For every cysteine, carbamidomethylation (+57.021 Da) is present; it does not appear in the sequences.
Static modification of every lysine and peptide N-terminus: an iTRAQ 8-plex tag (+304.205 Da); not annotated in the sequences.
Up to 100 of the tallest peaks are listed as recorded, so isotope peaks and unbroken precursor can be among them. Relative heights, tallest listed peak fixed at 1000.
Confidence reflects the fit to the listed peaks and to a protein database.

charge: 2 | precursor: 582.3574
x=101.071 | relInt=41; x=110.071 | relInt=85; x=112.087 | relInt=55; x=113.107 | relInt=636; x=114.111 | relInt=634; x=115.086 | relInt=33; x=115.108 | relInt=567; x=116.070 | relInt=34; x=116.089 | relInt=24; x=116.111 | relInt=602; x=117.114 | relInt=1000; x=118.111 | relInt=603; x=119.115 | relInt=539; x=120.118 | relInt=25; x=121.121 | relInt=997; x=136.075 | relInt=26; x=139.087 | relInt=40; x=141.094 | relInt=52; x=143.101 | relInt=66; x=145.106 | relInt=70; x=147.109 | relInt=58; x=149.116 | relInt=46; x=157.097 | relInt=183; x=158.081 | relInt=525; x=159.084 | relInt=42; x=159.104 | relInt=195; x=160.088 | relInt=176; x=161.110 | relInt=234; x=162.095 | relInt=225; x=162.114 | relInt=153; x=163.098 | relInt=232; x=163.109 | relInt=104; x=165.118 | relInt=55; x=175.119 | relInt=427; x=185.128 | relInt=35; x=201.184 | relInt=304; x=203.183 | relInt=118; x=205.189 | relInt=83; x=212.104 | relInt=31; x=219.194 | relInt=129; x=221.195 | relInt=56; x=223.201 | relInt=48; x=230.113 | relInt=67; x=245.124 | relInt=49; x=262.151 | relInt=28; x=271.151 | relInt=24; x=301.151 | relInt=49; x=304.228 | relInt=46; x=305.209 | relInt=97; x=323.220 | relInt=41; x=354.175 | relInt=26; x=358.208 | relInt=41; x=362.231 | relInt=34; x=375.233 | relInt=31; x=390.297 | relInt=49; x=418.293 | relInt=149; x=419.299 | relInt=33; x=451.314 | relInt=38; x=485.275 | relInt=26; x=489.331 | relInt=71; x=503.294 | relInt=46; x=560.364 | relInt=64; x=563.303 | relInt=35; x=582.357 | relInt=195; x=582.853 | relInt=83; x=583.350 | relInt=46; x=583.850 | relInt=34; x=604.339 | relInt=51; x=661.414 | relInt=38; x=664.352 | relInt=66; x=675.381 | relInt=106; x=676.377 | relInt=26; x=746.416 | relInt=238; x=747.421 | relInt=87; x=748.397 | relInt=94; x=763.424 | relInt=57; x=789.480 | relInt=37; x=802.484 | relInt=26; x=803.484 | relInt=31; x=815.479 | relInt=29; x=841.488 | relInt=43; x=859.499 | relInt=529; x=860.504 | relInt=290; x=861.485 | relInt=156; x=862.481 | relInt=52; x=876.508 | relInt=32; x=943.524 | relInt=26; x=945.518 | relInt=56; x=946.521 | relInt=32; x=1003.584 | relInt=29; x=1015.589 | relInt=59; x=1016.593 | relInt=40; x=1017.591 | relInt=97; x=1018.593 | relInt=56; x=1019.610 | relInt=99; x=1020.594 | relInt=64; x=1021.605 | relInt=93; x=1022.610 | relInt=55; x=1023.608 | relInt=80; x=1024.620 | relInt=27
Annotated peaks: 175.119 y1 | 262.151 y2 | 375.233 y3 | 503.294 y4 | 604.339 y5 | 675.381 y6 | 746.416 y7 | 418.293 b1 | 489.331 b2 | 560.364 b3 | 661.414 b4 | 789.480 b5 | 245.124 y2-NH3 | 358.208 y3-NH3 | 485.275 y4-H2O | 390.297 a1 | 582.357 precursor²⁺ | 301.151 internal ATQ | 101.071 immonium Q | 112.087 immonium R-NH3 | 113.107 reporter ion | 114.111 reporter ion | 115.108 reporter ion | 116.111 reporter ion | 117.114 reporter ion | 118.111 reporter ion | 119.115 reporter ion | 120.118 reporter ion | 121.121 reporter ion | 419.299 b1 M+1 | 582.853 precursor²⁺ M+1 | 583.350 precursor²⁺ M+2 | 583.850 precursor²⁺ M+3 | 747.421 y7 M+1
Assignment: LAATQISR, 0.99
PTMs: only the fixed ones | Molecular formula: C43[13C]7H90N15[15N]O15 | Precursor mass error: +2.2 ppm | Matched intensity: 56% | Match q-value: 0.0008 | Protein match: Uncharacterized protein (PTTT1_LOCUS15153, A0A8J9T0B6) | Residues: 329-336 | Taxon: Phaeodactylum tricornutum | Neutral mass: 1162.700 Da | Order not shown by the fragments: none

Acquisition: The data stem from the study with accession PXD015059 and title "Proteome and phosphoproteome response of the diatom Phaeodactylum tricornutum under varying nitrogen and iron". The material is from Phaeodactylum tricornutum. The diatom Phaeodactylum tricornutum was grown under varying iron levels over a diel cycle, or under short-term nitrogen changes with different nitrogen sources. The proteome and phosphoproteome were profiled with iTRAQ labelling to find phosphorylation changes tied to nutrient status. Experimental condition: material: cells. Digestion was done with trypsin. Measured on LTQ Orbitrap Velos.